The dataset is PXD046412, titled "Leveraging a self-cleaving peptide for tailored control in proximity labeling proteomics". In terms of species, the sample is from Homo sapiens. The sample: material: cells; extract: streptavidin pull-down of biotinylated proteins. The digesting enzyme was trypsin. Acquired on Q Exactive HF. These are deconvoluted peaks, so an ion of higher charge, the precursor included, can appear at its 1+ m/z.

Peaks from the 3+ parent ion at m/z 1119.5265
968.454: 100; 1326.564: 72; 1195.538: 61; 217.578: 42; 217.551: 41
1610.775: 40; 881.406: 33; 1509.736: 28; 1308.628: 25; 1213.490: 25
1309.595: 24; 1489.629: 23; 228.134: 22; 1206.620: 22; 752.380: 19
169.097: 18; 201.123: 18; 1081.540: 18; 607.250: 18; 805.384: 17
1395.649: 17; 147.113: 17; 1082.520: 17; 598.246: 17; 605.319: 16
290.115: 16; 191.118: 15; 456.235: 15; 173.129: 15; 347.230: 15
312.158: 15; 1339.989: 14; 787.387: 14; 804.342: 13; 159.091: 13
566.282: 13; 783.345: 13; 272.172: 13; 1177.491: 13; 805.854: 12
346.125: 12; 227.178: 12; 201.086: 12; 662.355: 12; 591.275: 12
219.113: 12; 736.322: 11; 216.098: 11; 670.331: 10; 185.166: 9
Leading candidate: EVTVHNDSDDTLYGSLTNSLNISEFEESIK
Certainty: 90%
Elemental formula: C143H222N36O57; Share of listed intensity explained: 48%; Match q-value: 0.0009; Protein's organism: Homo sapiens; Precursor neutral mass: 3355.558 Da
Assigned peaks: y1 at 147.113; a2 at 201.123; int(TN) at 216.098; int(LN) at 228.134; b3-H2O at 312.158; int(EES) at 346.125; y3 at 347.230; b5 at 566.282; b11-H2O 2+ at 598.246; y5 at 605.319; b11 2+ at 607.250; b13-H2O 2+ at 736.322; y6 at 752.380; y8 at 968.454; y9 at 1081.540; b11 at 1213.490; b12 at 1326.564; b13 at 1489.629; y13 at 1509.736; y14 at 1610.775